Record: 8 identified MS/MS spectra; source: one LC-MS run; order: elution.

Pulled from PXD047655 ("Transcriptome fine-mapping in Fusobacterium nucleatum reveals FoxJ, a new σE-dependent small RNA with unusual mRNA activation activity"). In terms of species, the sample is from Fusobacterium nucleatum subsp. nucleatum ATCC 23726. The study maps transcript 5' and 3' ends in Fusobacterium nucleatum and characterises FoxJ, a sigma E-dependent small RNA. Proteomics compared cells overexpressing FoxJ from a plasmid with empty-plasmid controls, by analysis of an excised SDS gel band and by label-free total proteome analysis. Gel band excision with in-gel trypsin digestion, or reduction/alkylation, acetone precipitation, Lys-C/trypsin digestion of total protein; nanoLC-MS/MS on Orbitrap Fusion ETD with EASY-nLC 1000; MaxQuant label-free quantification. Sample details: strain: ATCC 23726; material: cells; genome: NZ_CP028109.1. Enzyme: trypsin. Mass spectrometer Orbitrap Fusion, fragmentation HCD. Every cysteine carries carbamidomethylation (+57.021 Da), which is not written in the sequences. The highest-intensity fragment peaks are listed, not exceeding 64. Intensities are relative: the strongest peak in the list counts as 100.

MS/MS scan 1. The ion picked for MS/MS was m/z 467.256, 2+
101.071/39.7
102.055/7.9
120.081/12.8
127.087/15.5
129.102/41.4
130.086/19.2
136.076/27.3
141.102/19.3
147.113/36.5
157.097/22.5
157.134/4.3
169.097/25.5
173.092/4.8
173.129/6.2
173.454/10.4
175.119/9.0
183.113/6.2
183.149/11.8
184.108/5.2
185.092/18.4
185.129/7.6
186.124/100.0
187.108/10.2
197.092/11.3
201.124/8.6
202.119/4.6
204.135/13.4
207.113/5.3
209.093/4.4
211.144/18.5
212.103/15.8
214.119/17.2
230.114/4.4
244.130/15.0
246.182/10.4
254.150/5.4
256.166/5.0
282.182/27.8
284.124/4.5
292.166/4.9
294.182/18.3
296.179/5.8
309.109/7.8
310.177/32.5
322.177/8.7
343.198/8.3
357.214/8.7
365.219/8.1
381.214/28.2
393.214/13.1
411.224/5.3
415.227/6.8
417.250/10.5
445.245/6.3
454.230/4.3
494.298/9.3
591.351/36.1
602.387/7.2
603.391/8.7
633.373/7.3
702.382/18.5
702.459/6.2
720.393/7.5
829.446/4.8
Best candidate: NVEPLAYK (confidence 99%)
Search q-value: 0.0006
Ion assignments: {"imm. E": 102.055, "y1-H2O": 129.102, "y1-NH3": 130.086, "imm. Y": 136.076, "y1": 147.113, "a2": 186.124, "b2-NH3": 197.092, "b2": 214.119, "PLA internal": 282.182, "y2-H2O": 292.166, "y5^2+": 296.179, "y2": 310.177, "y3": 381.214, "EPLA internal": 411.224, "PLAY internal": 445.245, "y4": 494.298, "y5": 591.351, "y6-H2O": 702.382, "y6": 720.393}

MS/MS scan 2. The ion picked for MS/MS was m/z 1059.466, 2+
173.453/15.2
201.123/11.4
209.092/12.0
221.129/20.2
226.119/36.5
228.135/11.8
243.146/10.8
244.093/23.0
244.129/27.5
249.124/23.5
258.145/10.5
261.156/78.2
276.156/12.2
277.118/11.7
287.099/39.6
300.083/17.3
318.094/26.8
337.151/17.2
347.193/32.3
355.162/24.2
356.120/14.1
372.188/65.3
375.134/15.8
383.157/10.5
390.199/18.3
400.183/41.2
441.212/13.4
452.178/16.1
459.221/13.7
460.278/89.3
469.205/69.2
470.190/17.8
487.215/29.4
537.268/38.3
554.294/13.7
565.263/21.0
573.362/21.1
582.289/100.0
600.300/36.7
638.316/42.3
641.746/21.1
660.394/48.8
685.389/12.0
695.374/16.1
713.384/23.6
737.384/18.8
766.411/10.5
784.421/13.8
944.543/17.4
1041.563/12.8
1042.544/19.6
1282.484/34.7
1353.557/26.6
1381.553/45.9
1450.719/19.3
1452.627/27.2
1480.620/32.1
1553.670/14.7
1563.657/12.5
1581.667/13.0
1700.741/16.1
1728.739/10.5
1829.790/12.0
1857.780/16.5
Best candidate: DSDYENSDREAVVTFENK (confidence 90%)
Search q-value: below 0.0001
Ion assignments: {"y2-H2O": 243.146, "y2-NH3": 244.129, "y2": 261.156, "b3-H2O": 300.083, "b3": 318.094, "y3-H2O": 372.188, "y3": 390.199, "y4": 537.268, "y5": 638.316, "b11^2+": 641.746, "y6": 737.384, "b11": 1282.484, "a12": 1353.557, "b12": 1381.553, "a13": 1452.627, "b13": 1480.620, "a14": 1553.670, "b14-H2O": 1563.657, "b14": 1581.667, "a15": 1700.741, "b15": 1728.739, "a16": 1829.790, "b16": 1857.780}

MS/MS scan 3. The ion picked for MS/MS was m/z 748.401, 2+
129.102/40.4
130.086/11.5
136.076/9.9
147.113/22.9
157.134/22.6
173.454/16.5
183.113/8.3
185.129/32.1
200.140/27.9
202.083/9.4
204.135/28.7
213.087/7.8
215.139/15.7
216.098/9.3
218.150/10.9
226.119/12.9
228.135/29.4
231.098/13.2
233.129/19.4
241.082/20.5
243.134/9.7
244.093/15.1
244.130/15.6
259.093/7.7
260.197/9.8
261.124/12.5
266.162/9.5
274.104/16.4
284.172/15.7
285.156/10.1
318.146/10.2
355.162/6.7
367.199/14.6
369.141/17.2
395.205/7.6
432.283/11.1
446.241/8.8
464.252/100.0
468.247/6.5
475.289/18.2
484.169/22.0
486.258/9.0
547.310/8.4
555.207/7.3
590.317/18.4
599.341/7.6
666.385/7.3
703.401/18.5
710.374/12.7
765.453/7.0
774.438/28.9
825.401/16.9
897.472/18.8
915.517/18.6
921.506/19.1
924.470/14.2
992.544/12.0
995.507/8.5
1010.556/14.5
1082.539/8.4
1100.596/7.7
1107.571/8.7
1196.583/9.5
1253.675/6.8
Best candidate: IEDKIEELIEHK (confidence 90%)
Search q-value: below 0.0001
Ion assignments: {"y1-H2O": 129.102, "y1-NH3": 130.086, "y1": 147.113, "a2": 215.139, "b2": 243.134, "y2-H2O": 266.162, "y2": 284.172, "y3-H2O": 395.205, "b4-H2O": 468.247, "b4": 486.258, "b5": 599.341, "b6-H2O": 710.374, "y7": 897.472, "y8-H2O": 992.544, "y8": 1010.556, "y10": 1253.675}
Likely also present: LAINSAVDYDTIAK, charge 2, m/z 747.40; its peaks: b2 185.129, y2 218.150, y4 432.283, y5 547.310, y7 825.401, y8 924.470, y9 995.507, y10 1082.539, y11 1196.583

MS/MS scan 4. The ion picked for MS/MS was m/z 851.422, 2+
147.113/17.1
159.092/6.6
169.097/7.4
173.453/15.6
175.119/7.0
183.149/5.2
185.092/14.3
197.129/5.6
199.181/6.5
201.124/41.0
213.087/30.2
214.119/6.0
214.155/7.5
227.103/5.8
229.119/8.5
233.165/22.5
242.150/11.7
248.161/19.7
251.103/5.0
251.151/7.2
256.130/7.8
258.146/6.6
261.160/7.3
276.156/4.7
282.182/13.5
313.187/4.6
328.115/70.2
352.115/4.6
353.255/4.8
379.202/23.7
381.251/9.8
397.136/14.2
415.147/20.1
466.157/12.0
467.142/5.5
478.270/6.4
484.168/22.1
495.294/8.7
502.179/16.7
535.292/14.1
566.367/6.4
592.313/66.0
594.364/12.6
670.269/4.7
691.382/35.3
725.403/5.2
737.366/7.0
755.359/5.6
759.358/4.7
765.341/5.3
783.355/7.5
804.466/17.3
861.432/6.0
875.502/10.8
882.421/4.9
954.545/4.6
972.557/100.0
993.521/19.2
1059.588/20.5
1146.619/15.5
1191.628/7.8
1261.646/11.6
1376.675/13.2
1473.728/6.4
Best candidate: DLPDDSSPALVGGVMTK (confidence 99%)
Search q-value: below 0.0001
Ion assignments: {"y1": 147.113, "PA internal": 169.097, "SP internal": 185.092, "a2": 201.124, "PD internal": 213.087, "VGG internal": 214.119, "b2": 229.119, "y2": 248.161, "SPA internal": 256.130, "PAL internal": 282.182, "VGGV internal": 313.187, "PDD internal": 328.115, "y3": 379.202, "PALV internal": 381.251, "PDDS internal": 415.147, "y4": 478.270, "PALVGG internal": 495.294, "PDDSS internal": 502.179, "y5": 535.292, "y6": 592.313, "y7": 691.382, "y15^2+": 737.366, "y8": 804.466, "y9": 875.502, "y10-H2O": 954.545, "y10": 972.557, "y11": 1059.588, "y12": 1146.619, "y13": 1261.646, "y14": 1376.675, "y15": 1473.728}

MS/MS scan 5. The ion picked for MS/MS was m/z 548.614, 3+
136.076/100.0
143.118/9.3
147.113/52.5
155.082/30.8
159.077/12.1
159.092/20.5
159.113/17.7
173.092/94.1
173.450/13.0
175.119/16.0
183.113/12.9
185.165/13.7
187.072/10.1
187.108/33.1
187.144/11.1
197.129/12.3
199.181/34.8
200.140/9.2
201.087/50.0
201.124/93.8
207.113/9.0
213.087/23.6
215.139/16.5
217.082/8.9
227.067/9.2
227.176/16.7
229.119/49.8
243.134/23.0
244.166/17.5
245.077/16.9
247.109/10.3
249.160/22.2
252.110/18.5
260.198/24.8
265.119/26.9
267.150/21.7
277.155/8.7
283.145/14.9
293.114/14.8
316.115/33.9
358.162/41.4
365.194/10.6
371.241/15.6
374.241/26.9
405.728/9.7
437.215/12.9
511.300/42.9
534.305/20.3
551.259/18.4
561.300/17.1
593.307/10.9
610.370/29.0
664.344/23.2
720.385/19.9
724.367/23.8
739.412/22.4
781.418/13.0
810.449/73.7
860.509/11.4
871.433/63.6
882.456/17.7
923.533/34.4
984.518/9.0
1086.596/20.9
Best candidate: AEDLEYLAEVHNIK (confidence 99%)
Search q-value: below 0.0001
Ion assignments: {"imm. Y": 136.076, "y1": 147.113, "a2": 173.092, "b2": 201.087, "y2": 260.198, "b3": 316.115, "EDL internal": 358.162, "HNI internal": 365.194, "y3": 374.241, "y7^2+": 405.728, "AEVH internal": 437.215, "y4": 511.300, "y5": 610.370, "y6": 739.412, "y7": 810.449, "y8": 923.533, "y9": 1086.596}

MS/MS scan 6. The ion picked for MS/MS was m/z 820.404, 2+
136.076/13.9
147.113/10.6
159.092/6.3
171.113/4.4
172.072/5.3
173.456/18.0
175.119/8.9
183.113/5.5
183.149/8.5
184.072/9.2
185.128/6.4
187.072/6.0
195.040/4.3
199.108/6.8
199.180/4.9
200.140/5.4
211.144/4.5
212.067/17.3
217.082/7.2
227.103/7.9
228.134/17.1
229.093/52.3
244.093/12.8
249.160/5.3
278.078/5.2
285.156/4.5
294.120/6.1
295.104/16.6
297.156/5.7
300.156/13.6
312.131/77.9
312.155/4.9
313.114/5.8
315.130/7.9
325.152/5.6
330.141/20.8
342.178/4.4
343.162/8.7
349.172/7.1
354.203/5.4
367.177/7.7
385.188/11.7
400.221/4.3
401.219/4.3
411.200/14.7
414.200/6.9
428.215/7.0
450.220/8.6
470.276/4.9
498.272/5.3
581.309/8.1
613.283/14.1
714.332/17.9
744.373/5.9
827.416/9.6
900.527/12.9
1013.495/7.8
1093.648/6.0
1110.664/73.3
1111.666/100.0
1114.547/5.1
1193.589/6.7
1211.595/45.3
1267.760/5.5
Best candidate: NNTVPTWLTYTSDK (confidence 99%)
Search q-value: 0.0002
Ion assignments: {"imm. Y": 136.076, "y1": 147.113, "imm. W": 159.092, "PT-CO internal": 171.113, "PT internal": 199.108, "b2-NH3": 212.067, "b2": 229.093, "b3-H2O": 312.131, "b3-NH3": 313.114, "b3": 330.141, "y3": 349.172, "PTW-H2O internal": 367.177, "PTW internal": 385.188, "TWL internal": 401.219, "b4-H2O": 411.200, "y4": 450.220, "PTWL internal": 498.272, "y5": 613.283, "y6": 714.332, "y7": 827.416, "y8": 1013.495, "y9": 1114.547, "y10-H2O": 1193.589, "y10": 1211.595}

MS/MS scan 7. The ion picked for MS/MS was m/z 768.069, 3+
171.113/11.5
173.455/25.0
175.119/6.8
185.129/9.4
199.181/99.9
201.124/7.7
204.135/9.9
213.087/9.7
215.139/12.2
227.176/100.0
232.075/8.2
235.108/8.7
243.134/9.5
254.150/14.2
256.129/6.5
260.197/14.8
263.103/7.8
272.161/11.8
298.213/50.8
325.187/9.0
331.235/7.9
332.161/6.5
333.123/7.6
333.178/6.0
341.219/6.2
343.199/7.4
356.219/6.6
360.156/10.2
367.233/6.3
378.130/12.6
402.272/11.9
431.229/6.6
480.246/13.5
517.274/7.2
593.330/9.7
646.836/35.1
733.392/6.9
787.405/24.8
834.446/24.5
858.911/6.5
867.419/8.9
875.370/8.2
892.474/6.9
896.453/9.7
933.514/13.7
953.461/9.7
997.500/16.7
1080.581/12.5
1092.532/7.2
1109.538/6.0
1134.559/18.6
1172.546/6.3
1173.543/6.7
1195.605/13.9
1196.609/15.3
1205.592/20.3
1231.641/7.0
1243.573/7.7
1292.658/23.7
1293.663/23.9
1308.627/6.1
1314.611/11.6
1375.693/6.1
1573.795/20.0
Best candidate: ILAVTACPTGIAHTYMAEAALK (confidence 99%)
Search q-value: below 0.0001
Ion assignments: {"AV internal": 171.113, "LA internal": 185.129, "a2": 199.181, "VT internal": 201.124, "b2": 227.176, "AC internal": 232.075, "AVT-H2O internal": 254.150, "PTG internal": 256.129, "y2": 260.197, "AVT internal": 272.161, "b3": 298.213, "y3": 331.235, "TAC internal": 333.123, "AVTA internal": 343.199, "y4": 402.272, "y7": 733.392, "y15^2+": 787.405, "y16-NH3^2+": 858.911, "y16^2+": 867.419, "y8": 896.453, "y18^2+": 953.461, "y9": 997.500, "y10": 1134.559, "y11": 1205.592, "y13": 1375.693, "y15": 1573.795}

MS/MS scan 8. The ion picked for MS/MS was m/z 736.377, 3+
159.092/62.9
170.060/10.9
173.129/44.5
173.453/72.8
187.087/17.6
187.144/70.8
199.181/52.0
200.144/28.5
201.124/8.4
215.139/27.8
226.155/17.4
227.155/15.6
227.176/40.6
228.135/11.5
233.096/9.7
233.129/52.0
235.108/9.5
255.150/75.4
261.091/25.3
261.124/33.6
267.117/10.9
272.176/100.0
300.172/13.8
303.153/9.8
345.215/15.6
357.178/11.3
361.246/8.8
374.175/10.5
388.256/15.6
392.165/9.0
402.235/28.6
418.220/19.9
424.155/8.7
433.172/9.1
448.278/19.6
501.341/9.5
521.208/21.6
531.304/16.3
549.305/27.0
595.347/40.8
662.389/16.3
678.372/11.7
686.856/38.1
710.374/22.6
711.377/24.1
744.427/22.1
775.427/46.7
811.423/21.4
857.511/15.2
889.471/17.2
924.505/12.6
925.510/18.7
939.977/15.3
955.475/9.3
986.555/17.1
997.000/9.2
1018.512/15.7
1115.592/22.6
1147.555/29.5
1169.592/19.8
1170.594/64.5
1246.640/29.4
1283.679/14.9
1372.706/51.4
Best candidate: TLNPERDGLFCEIIFGPTK (confidence 90%)
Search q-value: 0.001
Ion assignments: {"a2": 187.144, "b2": 215.139, "y3": 345.215, "y4": 402.235, "y5": 549.305, "y6": 662.389, "b6": 711.377, "y16^2+": 939.977, "y17^2+": 997.000}
Likely also present: SLPYMELPKEENPFLGWR, charge 3, m/z 736.04; its peaks: b2 201.124, y3 418.220, y4 531.304, y5 678.372, y6 775.427, y7 889.471, y8 1018.512, y9 1147.555, y11 1372.706